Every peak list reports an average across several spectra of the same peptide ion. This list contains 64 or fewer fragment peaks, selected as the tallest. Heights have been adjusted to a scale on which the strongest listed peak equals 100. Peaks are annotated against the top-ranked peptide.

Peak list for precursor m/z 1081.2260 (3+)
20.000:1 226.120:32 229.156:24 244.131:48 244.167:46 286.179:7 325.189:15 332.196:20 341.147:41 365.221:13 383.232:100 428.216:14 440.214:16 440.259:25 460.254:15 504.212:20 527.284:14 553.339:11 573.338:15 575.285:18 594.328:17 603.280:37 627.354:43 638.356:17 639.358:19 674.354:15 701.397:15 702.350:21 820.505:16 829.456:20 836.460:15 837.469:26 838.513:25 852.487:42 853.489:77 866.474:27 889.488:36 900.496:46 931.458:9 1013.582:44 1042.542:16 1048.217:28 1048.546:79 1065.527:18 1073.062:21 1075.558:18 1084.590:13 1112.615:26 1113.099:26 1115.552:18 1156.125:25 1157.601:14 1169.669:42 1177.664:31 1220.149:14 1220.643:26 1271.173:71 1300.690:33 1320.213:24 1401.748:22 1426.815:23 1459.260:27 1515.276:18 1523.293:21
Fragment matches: y3 +NAK (332.196), y4 +Q (460.254), y5 +L (573.338), y6 +Q (701.397), y7 +Q (829.456), y8 +A (900.496), y9 +L (1013.582), y11 +GV (1169.669), y14 +GSL (1426.815), y16(2+) +MN (836.460), y22(2+) (1156.125), y23(2+) +Q (1220.149), y25(2+) +VT (1320.213), y26(2+) +Y (1401.748), y27(2+) +D (1459.260), y28(2+) +Q (1523.293), y29(3+) +P (1048.217), b3 +VPQ (325.189), b4 +D (440.214), b5 +Y (603.280), b6 +V (702.350), b8 +TQ (931.458), b20(2+) (1065.527), a5 (575.285), a6 (674.354), prec-NH3(3+) (1075.558), internal-PQD (341.147), internal-PQDY (504.212), y29(3+) M+1 (1048.546), y23(2+) M+1 (1220.643)
Proposed peptide: VPQDYVTQSGPLREMNGSLGVLAQQLQNAK (99%)
Matched intensity: 43%; Backbone bonds with an ion: 19 of 29; Protein's organism: Escherichia coli

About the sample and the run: The sample was taken from Escherichia coli. Frag. method: HCD.